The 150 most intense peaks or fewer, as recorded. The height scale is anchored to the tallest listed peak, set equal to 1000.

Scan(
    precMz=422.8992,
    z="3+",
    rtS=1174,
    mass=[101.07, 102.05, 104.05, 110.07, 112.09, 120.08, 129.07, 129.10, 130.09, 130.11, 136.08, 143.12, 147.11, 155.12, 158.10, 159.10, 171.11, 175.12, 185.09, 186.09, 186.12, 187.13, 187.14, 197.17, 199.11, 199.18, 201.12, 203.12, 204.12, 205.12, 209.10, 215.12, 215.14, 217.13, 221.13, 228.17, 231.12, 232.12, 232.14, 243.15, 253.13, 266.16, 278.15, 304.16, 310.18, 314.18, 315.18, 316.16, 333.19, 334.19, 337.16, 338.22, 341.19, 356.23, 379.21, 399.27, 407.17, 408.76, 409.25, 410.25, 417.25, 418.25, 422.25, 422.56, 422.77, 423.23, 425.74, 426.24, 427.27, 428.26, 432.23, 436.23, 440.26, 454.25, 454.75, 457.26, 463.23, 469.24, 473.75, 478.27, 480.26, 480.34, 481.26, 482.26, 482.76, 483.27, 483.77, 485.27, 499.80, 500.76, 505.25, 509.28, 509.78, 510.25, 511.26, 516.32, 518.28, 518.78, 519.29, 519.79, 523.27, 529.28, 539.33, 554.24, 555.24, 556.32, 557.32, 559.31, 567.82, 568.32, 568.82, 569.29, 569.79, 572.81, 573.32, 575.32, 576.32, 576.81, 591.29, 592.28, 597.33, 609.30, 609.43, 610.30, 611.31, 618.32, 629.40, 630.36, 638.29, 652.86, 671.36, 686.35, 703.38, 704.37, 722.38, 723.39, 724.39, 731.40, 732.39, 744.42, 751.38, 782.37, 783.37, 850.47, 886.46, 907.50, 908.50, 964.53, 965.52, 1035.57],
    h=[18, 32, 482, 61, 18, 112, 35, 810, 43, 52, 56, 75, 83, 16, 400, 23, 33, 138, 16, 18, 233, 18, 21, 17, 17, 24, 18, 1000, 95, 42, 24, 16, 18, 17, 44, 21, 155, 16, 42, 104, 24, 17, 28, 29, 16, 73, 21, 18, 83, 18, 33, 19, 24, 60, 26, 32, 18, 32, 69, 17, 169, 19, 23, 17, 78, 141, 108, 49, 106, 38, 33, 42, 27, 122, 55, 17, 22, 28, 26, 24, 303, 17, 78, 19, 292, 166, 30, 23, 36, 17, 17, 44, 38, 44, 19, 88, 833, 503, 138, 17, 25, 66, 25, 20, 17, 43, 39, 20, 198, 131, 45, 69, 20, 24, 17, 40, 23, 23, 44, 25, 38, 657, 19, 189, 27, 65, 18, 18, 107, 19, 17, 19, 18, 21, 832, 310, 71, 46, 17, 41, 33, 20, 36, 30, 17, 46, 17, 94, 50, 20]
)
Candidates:
1. HAQVSDLVIER (strong)
Elemental formula: C54H91N17O18 | Calculated mass: 1265.6728 Da | Precursor error: +2.3 ppm | Bond coverage: 9 of 10 | From protein: Transcription termination factor Rho (rho, B2UR37) | Location: 296-306 | Protein's organism: Akkermansia muciniphila | Observed mass: 1265.676 Da
Fragment matches:
417.25  y(3)
175.12  y(1)
638.29  b(6)
516.32  y(4)
110.07  Imm-H
556.32  y(10)-H2O++
436.23  b(4)
744.42  y(6)
337.16  b(3)
751.38  b(7)
102.05  Imm-E
304.16  y(2)
473.75  b(9)-NH3++
523.27  b(5)
253.13  b(5)-H2O++
209.10  b(2)
418.25  y(3) iso1
629.40  y(5)
112.09  Imm-R-NH3
101.07  Imm-Q
505.25  b(5)-H2O
457.26  y(8)-NH3++
Likely co-fragmented peptide: MVAGGKLEFTGR (3+, m/z 422.56): b(2) 231.12, y(2) 232.14, y(3) 333.19, y(4) 480.26, y(5) 609.30, y(6) 722.38, y(7) 850.47, y(8) 907.50, y(9) 964.53

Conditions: Sample origin: Akkermansia muciniphila ATCC BAA-835. Experimental condition: strain: MucT (ATCC BAA-835); material: cells; medium: basal medium; treatment: vehicle control; time: 21 h. Digestion protease: trypsin. Recorded with HCD fragmentation (instrument: Orbitrap Exploris 480).